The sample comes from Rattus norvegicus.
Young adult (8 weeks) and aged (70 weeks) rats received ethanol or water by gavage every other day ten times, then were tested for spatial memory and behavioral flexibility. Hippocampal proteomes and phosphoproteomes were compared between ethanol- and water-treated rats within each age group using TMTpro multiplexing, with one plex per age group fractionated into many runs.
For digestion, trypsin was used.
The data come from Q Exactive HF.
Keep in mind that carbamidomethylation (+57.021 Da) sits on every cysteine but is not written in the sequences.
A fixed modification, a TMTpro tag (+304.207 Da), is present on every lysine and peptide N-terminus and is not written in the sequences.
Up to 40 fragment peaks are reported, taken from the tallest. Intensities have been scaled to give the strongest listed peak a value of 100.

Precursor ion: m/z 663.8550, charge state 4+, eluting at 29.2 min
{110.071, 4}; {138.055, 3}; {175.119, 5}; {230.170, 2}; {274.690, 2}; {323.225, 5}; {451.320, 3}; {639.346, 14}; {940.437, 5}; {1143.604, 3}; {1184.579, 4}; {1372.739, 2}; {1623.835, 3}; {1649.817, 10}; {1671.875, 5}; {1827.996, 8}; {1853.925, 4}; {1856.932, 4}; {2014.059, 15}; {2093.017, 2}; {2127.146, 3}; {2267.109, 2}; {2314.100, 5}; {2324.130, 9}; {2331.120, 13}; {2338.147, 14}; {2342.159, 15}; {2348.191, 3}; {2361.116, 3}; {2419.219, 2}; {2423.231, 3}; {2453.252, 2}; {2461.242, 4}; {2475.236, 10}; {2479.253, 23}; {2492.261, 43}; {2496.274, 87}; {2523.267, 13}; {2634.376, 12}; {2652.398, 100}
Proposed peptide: VRPNEENHKDADLYTSR
Reliability: good
Next best: none found
Modified residues: only the fixed ones; Chemical formula: C101[13C]14H184N30[15N]4O37; Calculated mass: 2651.3913 Da; Error: -0.1 ppm; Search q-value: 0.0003; Organism: Rattus norvegicus; Observed mass: 2651.391 Da
Assignments: y1 175.119; y5 639.346; y8 940.437; y9 1372.739; y11 1623.835; y15 2093.017; b7 1143.604; b10 1827.996; b12 2014.059; b13 2127.146; b16-NH3 2461.242; p 2652.398; imm H 110.071